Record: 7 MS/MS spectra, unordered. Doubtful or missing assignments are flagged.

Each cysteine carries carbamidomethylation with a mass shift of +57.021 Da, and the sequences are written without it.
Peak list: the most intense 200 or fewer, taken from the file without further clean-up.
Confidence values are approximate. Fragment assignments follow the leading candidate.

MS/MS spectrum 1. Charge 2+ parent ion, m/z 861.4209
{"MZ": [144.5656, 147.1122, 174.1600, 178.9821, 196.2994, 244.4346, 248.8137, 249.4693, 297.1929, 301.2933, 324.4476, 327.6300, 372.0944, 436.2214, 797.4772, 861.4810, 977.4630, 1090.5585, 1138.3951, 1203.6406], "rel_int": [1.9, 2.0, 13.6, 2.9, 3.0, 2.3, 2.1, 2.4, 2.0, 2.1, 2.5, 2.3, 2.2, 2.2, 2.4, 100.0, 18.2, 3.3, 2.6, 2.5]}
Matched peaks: y1 +K (147.11); y4 +SAM (436.22); y10 (977.46); y11 +I (1090.56); y12 +L (1203.64)
ID: SSNTELIGNN[Deamidated]AALSAMK
Confidence in the match: low, 45%
Runners-up: SSNTELIGN[Deamidated]NAALSAMK, low, 40%
The peaks do not settle the modification site.
Precursor neutral mass: 1720.827 Da

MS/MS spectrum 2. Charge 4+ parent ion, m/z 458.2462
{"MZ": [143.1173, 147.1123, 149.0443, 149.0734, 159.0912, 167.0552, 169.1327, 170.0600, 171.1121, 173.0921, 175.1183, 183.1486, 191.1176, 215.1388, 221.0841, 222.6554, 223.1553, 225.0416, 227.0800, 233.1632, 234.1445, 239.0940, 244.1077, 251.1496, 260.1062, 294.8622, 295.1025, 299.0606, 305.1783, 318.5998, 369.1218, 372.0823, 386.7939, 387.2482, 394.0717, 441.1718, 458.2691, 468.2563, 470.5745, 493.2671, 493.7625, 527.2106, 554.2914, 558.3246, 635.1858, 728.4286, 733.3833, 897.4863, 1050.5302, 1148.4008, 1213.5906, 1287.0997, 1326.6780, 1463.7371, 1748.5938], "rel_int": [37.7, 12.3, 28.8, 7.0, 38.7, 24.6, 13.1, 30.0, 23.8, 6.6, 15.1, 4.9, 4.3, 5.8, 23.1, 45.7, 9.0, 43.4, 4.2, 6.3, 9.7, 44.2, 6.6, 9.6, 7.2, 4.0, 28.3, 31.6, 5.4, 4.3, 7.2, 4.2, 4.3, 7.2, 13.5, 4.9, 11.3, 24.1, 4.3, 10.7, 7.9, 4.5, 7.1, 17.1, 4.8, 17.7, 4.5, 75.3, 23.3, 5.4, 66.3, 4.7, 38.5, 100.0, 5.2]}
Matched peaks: y1 +R (175.12); y3++ +IR (222.66); y7++ (468.26); y8 +N[Deamidated] (1050.53); y9 +Y (1213.59); y10 +L (1326.68); y11 +H (1463.74); b2 +VA (171.11); a2 (143.12); y3++ iso1 (223.16)
ID: VAPVHLYN[Deamidated]NYVDIRR
Confidence in the match: fairly high, 95%
Molecular formula: C83H128N24O23; Calculated monoisotopic mass: 1828.9584 Da; Matched intensity: 38%; Precursor neutral mass: 1828.956 Da; Order not shown by the fragments: V1-A2, P3-V4, N9-D12, I13-R14

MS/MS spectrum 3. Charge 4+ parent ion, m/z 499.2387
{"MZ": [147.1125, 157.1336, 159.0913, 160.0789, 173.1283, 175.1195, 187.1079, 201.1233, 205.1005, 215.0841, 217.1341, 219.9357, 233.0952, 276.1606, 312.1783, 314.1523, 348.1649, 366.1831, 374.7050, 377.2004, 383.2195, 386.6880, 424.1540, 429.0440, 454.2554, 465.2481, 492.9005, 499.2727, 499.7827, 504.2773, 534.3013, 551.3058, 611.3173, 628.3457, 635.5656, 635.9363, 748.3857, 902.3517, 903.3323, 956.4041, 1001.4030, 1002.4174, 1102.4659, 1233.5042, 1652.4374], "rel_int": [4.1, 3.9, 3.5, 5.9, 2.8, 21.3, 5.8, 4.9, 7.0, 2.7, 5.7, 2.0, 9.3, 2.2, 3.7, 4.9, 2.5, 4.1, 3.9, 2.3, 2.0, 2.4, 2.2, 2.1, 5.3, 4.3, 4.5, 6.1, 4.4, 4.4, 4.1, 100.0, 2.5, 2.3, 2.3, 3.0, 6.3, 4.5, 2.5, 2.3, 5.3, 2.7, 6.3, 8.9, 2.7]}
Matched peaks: y1 +R (175.12); y2 +H (312.18); y3 +A (383.22); y4 +A (454.26); y5 +P (551.31); y5++ (276.16); b2 +MT (233.10); b10 (1233.50); y3-NH3 (366.18); b2-H2O (215.08); b3-H2O (314.15); a2 (205.10); int TV-CO (173.13); int TV (201.12); Imm-W (159.09)
ID: MTVEWYHN[Deamidated]GNPLPAAHR
Confidence in the match: medium, 80%
Runners-up: MTVEWYHNGN[Deamidated]PLPAAHR, very low, 10%
Precursor neutral mass: 1992.926 Da

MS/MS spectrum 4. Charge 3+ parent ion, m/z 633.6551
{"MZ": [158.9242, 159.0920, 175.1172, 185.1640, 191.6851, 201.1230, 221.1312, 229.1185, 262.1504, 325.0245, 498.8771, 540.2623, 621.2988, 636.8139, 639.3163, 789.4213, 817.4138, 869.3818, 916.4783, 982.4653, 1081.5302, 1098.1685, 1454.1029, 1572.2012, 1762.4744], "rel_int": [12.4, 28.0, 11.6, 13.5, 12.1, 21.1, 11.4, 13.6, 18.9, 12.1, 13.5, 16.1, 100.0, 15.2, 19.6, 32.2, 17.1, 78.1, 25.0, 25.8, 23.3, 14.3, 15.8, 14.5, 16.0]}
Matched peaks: y1 +R (175.12); y2 +S (262.15); y4 +FM (540.26); y5 +V (639.32); y7 +DD (869.38); y8 +I (982.47); y9 +V (1081.53); b5 (621.30); b7 +PV (817.41); b8 +V (916.48); a7 (789.42); int ID-CO (201.12); int ID (229.12)
ID: RFSTEPVVIDDVFMSR as its M+1 isotope
Confidence in the match: high, 99%
Molecular formula: C84H132N22O26S; Calculated monoisotopic mass: 1896.9404 Da; Matched intensity: 69%; Precursor neutral mass: 1897.943 Da (M+1 peak); Order not shown by the fragments: R1-E5, P6-V7, F13-M14

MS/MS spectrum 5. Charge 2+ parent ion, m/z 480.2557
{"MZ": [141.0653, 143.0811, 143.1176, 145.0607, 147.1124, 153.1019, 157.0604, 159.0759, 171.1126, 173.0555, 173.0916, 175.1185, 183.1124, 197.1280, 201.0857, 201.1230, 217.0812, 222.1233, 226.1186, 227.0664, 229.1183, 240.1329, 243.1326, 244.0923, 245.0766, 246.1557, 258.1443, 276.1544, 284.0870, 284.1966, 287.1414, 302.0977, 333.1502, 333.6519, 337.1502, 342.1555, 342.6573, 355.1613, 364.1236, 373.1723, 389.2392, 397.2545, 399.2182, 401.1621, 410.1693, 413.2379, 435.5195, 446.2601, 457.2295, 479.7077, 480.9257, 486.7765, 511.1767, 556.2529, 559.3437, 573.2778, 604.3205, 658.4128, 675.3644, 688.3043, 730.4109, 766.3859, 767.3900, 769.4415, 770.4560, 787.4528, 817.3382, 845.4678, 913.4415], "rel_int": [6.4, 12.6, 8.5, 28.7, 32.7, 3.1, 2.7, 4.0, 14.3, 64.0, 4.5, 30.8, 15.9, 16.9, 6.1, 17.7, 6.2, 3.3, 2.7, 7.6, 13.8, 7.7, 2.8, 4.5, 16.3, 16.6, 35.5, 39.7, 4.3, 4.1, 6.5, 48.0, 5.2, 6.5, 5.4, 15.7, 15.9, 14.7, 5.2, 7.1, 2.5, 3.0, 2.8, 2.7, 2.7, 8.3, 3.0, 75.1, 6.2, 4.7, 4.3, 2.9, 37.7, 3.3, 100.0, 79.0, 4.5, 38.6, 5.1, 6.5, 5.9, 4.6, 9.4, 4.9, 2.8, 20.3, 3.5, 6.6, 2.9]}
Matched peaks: y1 +K (147.11); y2 +E (276.15); y3 +I (389.24); y4 +G (446.26); y5 +I (559.34); y6 +V (658.41); y7 +E (787.45); b2 +GD (173.06); b3 +E (302.10); b4 +V (401.16); y2-H2O (258.14); y7-H2O (769.44); b3-H2O (284.09); a2 (145.06); a4 (373.17); int IG-CO (143.12); int IG (171.11); int EV-CO (201.12); int DE-CO (217.08); int DE-H2O (227.07); int EV (229.12); int IE (243.13); int DE (245.08); int IGI (284.20); int IGIE (413.24); int DEVI (457.23)
ID: GDEVIGIEK
Confidence in the match: high, 99%
Molecular formula: C41H70N10O16; Calculated monoisotopic mass: 958.4971 Da; Matched intensity: 60%; Precursor neutral mass: 958.497 Da; Order not shown by the fragments: G1-D2

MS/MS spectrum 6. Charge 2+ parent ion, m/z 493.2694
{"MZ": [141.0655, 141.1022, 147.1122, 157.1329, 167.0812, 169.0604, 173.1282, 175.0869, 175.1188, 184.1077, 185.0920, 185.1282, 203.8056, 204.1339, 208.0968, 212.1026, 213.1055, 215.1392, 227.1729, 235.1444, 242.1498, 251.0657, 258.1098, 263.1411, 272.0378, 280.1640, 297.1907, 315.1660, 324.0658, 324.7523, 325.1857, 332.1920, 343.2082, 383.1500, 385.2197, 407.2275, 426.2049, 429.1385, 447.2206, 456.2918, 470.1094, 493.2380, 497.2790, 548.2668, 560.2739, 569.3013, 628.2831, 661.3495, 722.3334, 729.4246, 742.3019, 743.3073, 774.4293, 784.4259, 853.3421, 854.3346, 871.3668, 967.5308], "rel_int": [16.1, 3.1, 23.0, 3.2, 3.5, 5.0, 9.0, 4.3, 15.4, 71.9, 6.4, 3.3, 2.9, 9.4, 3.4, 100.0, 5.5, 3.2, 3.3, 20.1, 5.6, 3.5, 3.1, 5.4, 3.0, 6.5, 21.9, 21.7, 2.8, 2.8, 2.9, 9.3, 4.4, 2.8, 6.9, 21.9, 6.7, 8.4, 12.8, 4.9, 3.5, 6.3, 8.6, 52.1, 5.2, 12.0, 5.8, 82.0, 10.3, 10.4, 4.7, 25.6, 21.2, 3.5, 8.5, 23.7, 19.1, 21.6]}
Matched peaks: y1 +K (147.11); y2 +G (204.13); y3 +Q (332.19); y4 +D (447.22); y5 +T (548.27); y6 +I (661.35); y7 +I (774.43); b1 +[Delta:H(2)C(2)]-N (141.07); b2 +A (212.10); b3 +I (325.19); y3-NH3 (315.17); a2 (184.11); a3 (297.19); int AI-CO (157.13); int AI (185.13); int IT (215.14); int II (227.17); b2 iso1 (213.11)
ID: [Delta:H(2)C(2)]-NAIITDQGK
Confidence in the match: fairly high, 85%
Calculated monoisotopic mass: 984.5240 Da; Matched intensity: 58%; Precursor neutral mass: 984.524 Da; Order not shown by the fragments: none

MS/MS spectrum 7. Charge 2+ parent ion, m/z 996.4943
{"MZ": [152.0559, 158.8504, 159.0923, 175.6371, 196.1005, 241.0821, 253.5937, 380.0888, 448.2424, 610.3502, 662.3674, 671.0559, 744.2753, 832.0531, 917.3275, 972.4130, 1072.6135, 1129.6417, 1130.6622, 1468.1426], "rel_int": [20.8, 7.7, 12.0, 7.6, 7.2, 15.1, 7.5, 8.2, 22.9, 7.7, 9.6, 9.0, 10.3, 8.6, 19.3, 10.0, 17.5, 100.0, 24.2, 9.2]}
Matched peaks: y4 (448.24); y6 +LT (662.37); y10 (1072.61); y11 +G (1129.64)
ID: EDEEFNVGPLSILTN[Deamidated]SVK
Confidence in the match: low, 55%
Precursor neutral mass: 1990.974 Da

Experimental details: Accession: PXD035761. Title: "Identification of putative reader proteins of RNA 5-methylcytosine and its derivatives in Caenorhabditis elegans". In terms of species, the sample is from Caenorhabditis elegans. RNA pulldown study to find proteins that read 5-methylcytosine (m5C) and its oxidised derivatives (hm5C, hm5Cm, f5C) in C. elegans. Biotinylated RNA baits carrying modified cytosines in single-strand, double-strand and loop contexts were incubated with whole-worm lysates from gravid adults, with beads-only and unmodified-C baits as controls, in biological triplicate. The digesting enzyme was trypsin. For these measurements the instrument was Q Exactive. Charge deconvolution was applied to those fragments whose charge was readable.